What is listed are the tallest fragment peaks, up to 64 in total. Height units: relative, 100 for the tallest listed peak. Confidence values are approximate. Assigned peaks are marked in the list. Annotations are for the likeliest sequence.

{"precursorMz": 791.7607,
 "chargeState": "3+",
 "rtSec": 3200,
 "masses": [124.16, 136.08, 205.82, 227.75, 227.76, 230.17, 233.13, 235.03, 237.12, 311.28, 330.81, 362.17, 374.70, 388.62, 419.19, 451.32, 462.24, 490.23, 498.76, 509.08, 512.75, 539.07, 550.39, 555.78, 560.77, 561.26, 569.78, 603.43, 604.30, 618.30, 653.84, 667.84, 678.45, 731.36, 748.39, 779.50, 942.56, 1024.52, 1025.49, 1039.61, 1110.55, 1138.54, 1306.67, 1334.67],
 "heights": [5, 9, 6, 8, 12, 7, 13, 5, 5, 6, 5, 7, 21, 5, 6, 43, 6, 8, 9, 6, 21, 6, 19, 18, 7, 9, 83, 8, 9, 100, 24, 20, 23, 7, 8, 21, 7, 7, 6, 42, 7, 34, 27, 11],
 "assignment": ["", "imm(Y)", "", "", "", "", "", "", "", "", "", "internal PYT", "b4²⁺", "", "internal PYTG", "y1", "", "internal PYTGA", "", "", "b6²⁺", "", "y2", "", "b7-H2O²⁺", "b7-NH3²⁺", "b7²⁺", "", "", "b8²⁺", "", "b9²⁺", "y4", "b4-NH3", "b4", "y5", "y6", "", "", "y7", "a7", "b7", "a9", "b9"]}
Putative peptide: (+304.21)-RDGDFENPVPYTGAVK(+304.21) (prob. 99%)
Calculated monoisotopic mass: 2372.2622 Da; Error: -0.8 ppm; Intensity explained: 76%; Protein match: Endoplasmic reticulum resident protein 29 (ERP29, P30040); Organism: Homo sapiens; Termini: one end was not made by the enzyme

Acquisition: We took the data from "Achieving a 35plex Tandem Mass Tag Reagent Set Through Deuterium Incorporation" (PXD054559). Sample: Homo sapiens. Experimental condition: material: cells. Proteins were subjected to digestion with trypsin. Fragmentation was done with HCD.